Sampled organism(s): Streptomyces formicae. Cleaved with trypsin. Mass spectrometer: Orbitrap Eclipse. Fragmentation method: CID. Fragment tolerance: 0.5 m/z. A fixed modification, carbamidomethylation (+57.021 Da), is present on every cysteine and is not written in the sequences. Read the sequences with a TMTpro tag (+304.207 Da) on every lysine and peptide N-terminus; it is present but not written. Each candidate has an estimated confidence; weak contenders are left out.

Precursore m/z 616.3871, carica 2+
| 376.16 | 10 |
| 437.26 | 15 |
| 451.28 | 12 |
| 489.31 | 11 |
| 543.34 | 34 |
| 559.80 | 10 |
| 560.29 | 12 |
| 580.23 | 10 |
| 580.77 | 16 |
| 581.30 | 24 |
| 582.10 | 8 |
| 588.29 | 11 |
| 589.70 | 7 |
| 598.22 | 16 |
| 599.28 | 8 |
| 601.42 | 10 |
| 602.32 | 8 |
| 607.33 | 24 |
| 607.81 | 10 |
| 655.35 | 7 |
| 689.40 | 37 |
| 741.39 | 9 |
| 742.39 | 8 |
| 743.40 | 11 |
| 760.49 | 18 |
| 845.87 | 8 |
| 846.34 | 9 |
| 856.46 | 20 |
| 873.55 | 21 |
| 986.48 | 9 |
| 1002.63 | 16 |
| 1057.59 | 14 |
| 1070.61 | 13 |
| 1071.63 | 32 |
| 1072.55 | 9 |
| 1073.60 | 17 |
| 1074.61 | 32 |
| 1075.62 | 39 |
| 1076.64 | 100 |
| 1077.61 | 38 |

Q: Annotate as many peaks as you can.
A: 543.34 -> y5+, 743.40 -> y7+, 856.46 -> y8+, 376.16 -> b1+, 489.31 -> b2+, 560.29 -> b3+, 689.40 -> b4+, 760.49 -> b5+, 873.55 -> b6+, 986.48 -> b7+, 1057.59 -> b8+, 655.35 -> y6-NH3+, 607.33 -> prec-H2O++

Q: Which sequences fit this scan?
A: ALAEALLAR
Chance of being right: 99%
Competing matches: nothing close

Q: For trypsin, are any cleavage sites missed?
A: None present.